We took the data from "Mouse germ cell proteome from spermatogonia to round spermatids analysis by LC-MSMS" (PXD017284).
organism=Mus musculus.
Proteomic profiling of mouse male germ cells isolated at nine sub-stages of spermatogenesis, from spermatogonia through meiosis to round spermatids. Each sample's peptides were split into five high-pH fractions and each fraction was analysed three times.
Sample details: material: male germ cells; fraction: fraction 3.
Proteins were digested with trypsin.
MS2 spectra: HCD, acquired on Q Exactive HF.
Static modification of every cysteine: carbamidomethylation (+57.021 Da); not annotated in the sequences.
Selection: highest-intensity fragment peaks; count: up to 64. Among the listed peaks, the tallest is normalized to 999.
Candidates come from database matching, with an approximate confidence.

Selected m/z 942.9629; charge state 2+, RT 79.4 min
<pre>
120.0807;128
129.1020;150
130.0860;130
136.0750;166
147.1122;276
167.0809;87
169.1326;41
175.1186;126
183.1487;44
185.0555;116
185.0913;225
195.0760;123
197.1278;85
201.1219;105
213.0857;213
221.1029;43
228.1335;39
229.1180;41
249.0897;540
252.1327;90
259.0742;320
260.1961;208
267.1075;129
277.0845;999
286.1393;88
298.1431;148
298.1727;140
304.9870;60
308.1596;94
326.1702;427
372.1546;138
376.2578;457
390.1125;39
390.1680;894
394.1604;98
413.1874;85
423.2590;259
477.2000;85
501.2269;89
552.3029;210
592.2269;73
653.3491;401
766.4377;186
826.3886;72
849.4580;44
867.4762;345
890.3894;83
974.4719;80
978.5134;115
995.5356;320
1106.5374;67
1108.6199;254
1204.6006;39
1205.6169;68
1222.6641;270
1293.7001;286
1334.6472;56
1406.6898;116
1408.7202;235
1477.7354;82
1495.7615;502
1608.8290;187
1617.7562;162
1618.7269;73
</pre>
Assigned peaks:
m/z 147.11: y1 +K
m/z 260.20: y2 +L
m/z 423.26: y3 +Y
m/z 552.30: y4 +E
m/z 653.35: y5 +T
m/z 766.44: y6 +L
m/z 867.48: y7 +T
m/z 995.54: y8 +Q
m/z 1108.62: y9 +L
m/z 1222.66: y10 +N
m/z 1293.70: y11 +A
m/z 1408.72: y12 +D
m/z 1495.76: y13 +S
m/z 1608.83: y14 +L
m/z 277.08: b2 +M(+15.99)E
m/z 390.17: b3 +L
m/z 477.20: b4 +S
m/z 592.23: b5 +D
m/z 890.39: b8 +ANL
m/z 129.10: y1-H2O
m/z 130.09: y1-NH3
m/z 978.51: y8-NH3
m/z 213.09: b2-CH4SO
m/z 259.07: b2-H2O
m/z 326.17: b3-CH4SO
m/z 372.15: b3-H2O
m/z 826.39: b8-CH4SO
m/z 249.09: a2
m/z 201.12: internal LS
m/z 228.13: internal NL
m/z 394.16: internal TEY
m/z 136.08: imm(Y)
First choice: M(+15.99)ELSDANLQTLTEYLK (prob. 99%)
PTMs: oxidation on M1 | Chemical formula: C81H133N19O30S | Matched intensity: 72% | Backbone bonds with an ion: 14 of 15 | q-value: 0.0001 | From protein: Exportin-2 (Cse1l, Q9ERK4) | Residues: 1-16 | Residues the ladder does not order: M1-E2